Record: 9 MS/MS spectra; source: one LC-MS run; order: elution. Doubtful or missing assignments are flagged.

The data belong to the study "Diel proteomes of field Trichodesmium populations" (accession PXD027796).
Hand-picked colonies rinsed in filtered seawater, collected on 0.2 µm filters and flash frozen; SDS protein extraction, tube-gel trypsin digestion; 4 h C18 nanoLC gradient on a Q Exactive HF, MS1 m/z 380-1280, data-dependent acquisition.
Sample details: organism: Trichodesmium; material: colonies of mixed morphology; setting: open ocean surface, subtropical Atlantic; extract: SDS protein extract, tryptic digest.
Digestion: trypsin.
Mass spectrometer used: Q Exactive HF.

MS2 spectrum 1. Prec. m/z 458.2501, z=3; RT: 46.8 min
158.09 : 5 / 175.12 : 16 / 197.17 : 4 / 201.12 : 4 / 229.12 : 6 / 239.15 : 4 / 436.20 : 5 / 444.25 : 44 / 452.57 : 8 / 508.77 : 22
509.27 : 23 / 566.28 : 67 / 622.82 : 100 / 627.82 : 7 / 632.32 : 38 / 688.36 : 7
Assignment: KLDEVRPVSC(+71.04)R
Posterior probability: 0.75
Also possible: something unlisted (0.25)
Peak identities: 175.12 [y1] | 436.20 [y3] | 632.32 [y5] | 444.25 [y7(2+)] | 508.77 [y8(2+)] | 566.28 [y9(2+)] | 622.82 [y10(2+)] | 158.09 [y1-NH3] | 452.57 [parent-NH3(3+)] | 201.12 [internal LD-CO] | 229.12 [internal LD] | 509.27 [y8(2+)+i]

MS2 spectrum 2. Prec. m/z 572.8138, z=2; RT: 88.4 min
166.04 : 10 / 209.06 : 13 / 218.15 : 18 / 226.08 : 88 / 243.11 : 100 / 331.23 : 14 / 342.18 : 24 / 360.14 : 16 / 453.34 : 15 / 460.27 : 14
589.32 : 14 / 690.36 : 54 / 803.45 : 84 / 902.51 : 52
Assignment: unidentified

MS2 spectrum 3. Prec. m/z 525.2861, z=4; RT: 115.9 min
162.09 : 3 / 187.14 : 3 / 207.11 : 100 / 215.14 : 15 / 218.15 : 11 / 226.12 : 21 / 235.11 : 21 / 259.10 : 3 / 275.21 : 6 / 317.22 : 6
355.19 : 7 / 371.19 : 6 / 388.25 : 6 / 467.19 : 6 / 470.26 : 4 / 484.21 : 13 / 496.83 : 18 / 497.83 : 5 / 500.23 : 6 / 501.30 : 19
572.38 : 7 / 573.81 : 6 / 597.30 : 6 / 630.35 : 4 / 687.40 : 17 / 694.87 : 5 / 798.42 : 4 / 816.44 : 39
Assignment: SGNPQILELTC(+57.02)E(+14.02)KIPEKK
Posterior probability: 0.30
Also possible: SGNPQILELTC(+57.02)EK(+14.02)IPEKK (0.10); something unlisted (0.60)
The doubt is over which residue is modified.
Peak identities (top candidate): 275.21 [y2] | 501.30 [y4] | 573.81 [y9(2+)] | 630.35 [y10(2+)] | 694.87 [y11(2+)] | 259.10 [b3] | 484.21 [b5] | 597.30 [b6] | 467.19 [b5-NH3]

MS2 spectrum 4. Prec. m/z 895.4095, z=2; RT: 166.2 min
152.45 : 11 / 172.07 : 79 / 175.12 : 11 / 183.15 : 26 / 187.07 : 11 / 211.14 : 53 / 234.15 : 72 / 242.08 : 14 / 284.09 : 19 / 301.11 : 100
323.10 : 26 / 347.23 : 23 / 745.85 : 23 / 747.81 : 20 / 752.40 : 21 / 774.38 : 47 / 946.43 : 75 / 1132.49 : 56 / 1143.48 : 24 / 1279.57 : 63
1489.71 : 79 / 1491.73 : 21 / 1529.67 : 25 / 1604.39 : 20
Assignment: DGQPLFWGDGYANLSK, carrying a sodium ion in place of a proton (+21.982 Da) at an undetermined site
Posterior probability: 0.40
Also possible: something unlisted (0.60)
Peak identities: 234.15 [y2] | 347.23 [y3] | 752.40 [y7] | 946.43 [y9] | 1132.49 [y10] | 1279.57 [y11] | 1489.71 [y13] | 301.11 [b3] | 284.09 [b3-NH3] | 183.15 [internal PL-CO] | 211.14 [internal PL]

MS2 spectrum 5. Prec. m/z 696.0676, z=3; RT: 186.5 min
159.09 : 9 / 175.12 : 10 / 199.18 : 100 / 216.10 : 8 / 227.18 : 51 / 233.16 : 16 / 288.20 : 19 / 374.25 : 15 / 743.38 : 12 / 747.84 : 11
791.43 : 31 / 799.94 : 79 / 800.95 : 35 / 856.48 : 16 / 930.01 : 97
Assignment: IIFIPPRESLEFVQQLR isolated at M+1
Posterior probability: 0.90
Peak identities: 175.12 [y1] | 288.20 [y2] | 799.94 [y13(2+)] | 856.48 [y14(2+)] | 930.01 [y15(2+)] | 227.18 [b2] | 374.25 [b3] | 791.43 [y13-NH3(2+)] | 199.18 [a2]

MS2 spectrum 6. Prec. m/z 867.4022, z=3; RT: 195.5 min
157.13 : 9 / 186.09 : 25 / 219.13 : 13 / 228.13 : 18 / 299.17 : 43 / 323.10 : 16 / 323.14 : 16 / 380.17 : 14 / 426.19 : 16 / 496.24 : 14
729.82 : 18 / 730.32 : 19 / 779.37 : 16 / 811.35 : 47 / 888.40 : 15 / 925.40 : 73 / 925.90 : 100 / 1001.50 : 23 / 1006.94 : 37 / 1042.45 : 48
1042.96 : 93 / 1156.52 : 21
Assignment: ANHGITGQGATEANNYIDYAINALS + a sodium ion in place of a proton (+21.982 Da) (site open)
Posterior probability: 0.40
Also possible: something unlisted (0.60)
Peak identities: 219.13 [y2] | 186.09 [b2] | 323.14 [b3] | 380.17 [b4] | 779.37 [b8] | 729.82 [b15(2+)] | 811.35 [b16(2+)] | 925.40 [b18(2+)] | 1006.94 [b19(2+)] | 1042.45 [b20(2+)] | 228.13 [internal IN] | 299.17 [internal AIN] | 730.32 [b15(2+)+i] | 925.90 [b18(2+)+i] | 1042.96 [b20(2+)+i]

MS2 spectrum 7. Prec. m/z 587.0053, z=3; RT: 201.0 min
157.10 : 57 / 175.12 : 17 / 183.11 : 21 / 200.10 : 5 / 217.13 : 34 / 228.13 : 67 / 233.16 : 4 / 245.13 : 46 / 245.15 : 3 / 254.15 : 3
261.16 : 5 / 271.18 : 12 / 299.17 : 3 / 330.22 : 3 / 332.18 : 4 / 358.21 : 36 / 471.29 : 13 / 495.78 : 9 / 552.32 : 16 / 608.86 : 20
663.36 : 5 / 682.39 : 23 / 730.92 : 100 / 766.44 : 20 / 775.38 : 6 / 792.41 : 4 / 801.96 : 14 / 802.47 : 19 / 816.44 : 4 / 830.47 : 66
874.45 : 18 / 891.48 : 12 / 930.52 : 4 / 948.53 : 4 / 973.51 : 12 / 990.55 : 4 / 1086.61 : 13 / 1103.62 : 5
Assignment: no peptide assigned

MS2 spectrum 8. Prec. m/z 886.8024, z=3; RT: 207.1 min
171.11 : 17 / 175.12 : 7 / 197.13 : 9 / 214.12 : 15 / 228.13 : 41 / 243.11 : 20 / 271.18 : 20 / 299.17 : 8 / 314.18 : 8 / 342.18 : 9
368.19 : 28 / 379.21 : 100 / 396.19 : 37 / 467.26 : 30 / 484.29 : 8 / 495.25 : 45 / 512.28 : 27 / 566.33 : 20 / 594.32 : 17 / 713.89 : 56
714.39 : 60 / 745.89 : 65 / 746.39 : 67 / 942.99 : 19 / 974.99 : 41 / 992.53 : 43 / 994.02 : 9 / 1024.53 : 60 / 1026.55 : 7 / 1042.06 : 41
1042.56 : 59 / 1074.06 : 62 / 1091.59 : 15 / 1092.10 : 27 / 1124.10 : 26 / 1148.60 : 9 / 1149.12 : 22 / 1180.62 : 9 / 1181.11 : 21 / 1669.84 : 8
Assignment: GLGANVIVTEVDPVRAIEAIM(+15.99)DGFR
Posterior probability: 0.35
Also possible: something unlisted (0.65)
Peak identities: 175.12 [y1] | 379.21 [y3] | 745.89 [y13(2+)] | 1074.06 [y19(2+)] | 1180.62 [y21(2+)] | 171.11 [b2] | 228.13 [b3] | 299.17 [b4] | 512.28 [b6] | 713.89 [y13-CH4SO(2+)] | 1042.06 [y19-CH4SO(2+)] | 396.19 [b5-NH3] | 495.25 [b6-NH3] | 271.18 [a4] | 484.29 [a6] | 243.11 [internal GAN] | 342.18 [internal GANV] | 714.39 [y13-CH4SO(2+)+i] | 746.39 [y13(2+)+i] | 1042.56 [y19-CH4SO(2+)+i] | 1181.11 [y21(2+)+i]

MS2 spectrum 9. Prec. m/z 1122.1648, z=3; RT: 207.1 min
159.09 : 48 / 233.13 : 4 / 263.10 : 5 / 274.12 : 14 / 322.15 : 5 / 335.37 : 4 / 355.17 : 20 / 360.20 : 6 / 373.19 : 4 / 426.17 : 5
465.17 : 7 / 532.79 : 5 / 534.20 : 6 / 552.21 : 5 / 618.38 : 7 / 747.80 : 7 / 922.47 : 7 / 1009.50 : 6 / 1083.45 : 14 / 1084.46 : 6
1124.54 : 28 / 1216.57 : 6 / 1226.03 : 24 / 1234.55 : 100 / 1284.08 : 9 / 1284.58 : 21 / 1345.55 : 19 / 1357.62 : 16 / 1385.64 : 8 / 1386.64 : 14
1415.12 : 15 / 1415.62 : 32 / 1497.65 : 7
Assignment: VSWYDFVPTLNPYMEDFDGGSGSLSAFGQR + a sodium ion in place of a proton (+21.982 Da) (site open)
Posterior probability: 0.40
Also possible: something unlisted (0.60)
Peak identities: 360.20 [y3] | 922.47 [y9] | 1009.50 [y10] | 1385.64 [y14] | 1234.55 [y23(2+)] | 1284.08 [y24(2+)] | 1357.62 [y25(2+)] | 1415.12 [y26(2+)] | 373.19 [b3] | 1226.03 [y23-NH3(2+)] | 355.17 [b3-H2O] | 263.10 [internal DF] | 274.12 [internal SW] | 426.17 [internal YDF] | 465.17 [internal WYD] | 552.21 [internal SWYD] | 159.09 [imm. W] | 1284.58 [y24(2+)+i] | 1386.64 [y14+i] | 1415.62 [y26(2+)+i]